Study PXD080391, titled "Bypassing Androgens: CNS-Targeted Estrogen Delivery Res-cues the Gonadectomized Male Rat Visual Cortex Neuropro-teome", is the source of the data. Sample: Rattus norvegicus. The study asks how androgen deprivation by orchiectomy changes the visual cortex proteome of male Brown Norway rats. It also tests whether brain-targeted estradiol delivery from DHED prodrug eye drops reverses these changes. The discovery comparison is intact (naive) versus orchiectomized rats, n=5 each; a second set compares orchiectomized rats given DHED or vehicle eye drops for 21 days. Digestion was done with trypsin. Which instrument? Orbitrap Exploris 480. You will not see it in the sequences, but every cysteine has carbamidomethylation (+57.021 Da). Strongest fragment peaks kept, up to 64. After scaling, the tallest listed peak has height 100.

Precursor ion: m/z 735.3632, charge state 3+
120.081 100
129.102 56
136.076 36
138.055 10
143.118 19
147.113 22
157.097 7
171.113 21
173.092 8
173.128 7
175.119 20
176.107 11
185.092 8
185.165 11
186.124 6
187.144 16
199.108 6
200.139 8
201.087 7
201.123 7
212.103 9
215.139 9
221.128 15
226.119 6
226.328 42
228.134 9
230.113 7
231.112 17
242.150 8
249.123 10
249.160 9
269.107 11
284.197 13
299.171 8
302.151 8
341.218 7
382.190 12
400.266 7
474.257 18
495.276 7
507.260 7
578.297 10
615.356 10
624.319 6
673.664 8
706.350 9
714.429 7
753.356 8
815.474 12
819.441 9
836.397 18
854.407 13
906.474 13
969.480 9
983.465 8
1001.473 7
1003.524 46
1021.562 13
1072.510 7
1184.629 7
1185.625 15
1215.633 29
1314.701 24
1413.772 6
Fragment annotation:
120.081	Imm-F
129.102	y1-H2O
147.113	y1
269.107	b2
382.190	b3
495.276	b4
507.260	y4
578.297	y5
624.319	b5
706.350	y6
753.356	b6
819.441	y7
836.397	b7-H2O
854.407	b7
906.474	y8
983.465	b8-H2O
1001.473	b8
1003.524	y9
1072.510	b9
Assignment: MHILEETFAEPSLQATQMK
Conf.: high, 99%
Mods: none | Molecular formula: C96H154N24O31S2 | Calculated mass: 2203.0653 Da | Precursor error: +1.1 ppm | Backbone bonds with an ion: 15 of 18 | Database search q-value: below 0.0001 | From protein: Myocardin related transcription factor B (Mrtfb, A0A8I6GJE3) | Protein's organism: Rattus norvegicus | Residues the ladder does not order: M1-H2, T16-M18